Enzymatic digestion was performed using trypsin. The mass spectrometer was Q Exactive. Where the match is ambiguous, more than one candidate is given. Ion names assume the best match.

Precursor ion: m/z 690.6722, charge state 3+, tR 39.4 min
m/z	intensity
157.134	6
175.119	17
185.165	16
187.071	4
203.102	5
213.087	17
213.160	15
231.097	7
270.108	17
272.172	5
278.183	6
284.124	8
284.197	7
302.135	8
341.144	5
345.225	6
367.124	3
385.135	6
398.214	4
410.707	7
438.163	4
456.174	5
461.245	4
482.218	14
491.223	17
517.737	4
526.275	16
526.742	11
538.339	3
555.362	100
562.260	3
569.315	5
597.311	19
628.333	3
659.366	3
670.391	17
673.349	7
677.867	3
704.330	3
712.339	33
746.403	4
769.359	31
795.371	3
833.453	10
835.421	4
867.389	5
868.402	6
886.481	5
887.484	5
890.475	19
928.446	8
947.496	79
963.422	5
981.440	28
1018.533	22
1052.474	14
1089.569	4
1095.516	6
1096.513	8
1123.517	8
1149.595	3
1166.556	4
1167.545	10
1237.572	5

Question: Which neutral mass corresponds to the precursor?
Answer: A neutral mass of 2068.995 Da follows from (m/z − 1.00728) × 3.

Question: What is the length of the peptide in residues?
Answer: A total of 21 residues.

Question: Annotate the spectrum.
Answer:
175.119  y1
187.071  internal AD
213.087  internal PD
270.108  internal DGP
278.183  y5^2+
284.124  internal PDA
284.197  internal LGI
341.144  internal ADGP
345.225  y3
385.135  internal DGPD
398.214  b4
482.218  b10-18^2+
491.223  b10^2+
517.737  b11-18^2+
526.275  b5
526.742  b11^2+
538.339  y5-17
555.362  y5
562.260  b12^2+
569.315  a6
597.311  b6
670.391  y6
712.339  b7
769.359  b8
833.453  y7
890.475  y8
947.496  y9
963.422  b10-18
981.440  b10
1018.533  y10
1052.474  b11
1089.569  y11
1095.516  a12
1096.513  a12 iso1
1123.517  b12

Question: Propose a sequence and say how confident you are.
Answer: RGPSQADGPDAAGGYDPLGIR, 0.99

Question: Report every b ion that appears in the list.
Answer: b4, b5, b6, b7, b8, b10, b11 and b12.

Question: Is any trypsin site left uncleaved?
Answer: The enzyme failed to cut after R1, giving a count of 1.

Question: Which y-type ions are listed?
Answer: y1, y3, y5, y6, y7, y8, y9, y10 and y11.